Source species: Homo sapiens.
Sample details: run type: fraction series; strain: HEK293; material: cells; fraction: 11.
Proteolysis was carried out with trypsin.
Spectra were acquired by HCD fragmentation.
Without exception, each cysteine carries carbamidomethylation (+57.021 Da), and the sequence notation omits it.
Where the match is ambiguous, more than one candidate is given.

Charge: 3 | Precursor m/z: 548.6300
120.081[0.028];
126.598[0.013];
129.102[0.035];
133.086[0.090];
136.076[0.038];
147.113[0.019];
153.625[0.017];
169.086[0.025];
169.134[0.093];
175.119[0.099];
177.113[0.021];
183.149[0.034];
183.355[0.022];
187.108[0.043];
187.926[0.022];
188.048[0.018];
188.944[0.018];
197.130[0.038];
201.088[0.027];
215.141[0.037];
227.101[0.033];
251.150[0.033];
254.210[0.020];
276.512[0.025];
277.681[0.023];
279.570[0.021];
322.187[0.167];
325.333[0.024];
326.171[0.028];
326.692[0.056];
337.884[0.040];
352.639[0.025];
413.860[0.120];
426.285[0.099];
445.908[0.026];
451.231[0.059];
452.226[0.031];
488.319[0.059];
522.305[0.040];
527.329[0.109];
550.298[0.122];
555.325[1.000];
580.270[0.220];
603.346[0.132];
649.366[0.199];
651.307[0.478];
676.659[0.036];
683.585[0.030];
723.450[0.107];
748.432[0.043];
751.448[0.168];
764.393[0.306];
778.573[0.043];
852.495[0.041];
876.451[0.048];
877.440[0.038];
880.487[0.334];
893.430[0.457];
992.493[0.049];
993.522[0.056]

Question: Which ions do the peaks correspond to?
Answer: 555.325 is b5, 651.307 is y5, 893.430 is y7, 880.487 is b8, 764.393 is y6, 580.270 is y4, 751.448 is b7, 322.187 is y2, 527.329 is a5, 723.450 is a7, 175.119 is y1, 426.285 is b4, 169.134 is internal PV-CO, 451.231 is y3, 326.692 is b6++, 992.493 is y8, 852.495 is a8, 197.130 is internal PV, 227.101 is internal EP, 326.171 is internal EPV, 120.081 is b2-NH3++, 201.088 is internal AE

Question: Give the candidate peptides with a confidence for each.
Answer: RVVAEPVELAQ(deam)EFR
Confidence: 99%

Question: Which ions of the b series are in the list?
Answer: b4, b5, b6, b7 and b8.

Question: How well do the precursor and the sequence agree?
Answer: The theoretical value, m/z 548.6299, yields a relative error of +0.2 ppm.

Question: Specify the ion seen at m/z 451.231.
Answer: At m/z 451.231 the ion is y3, which denotes the last 3 residues (EFR), charge 1+.

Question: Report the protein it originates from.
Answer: NADH dehydrogenase [ubiquinone] iron-sulfur protein 3, mitochondrial (NDUFS3, O75489), residues 218 to 231.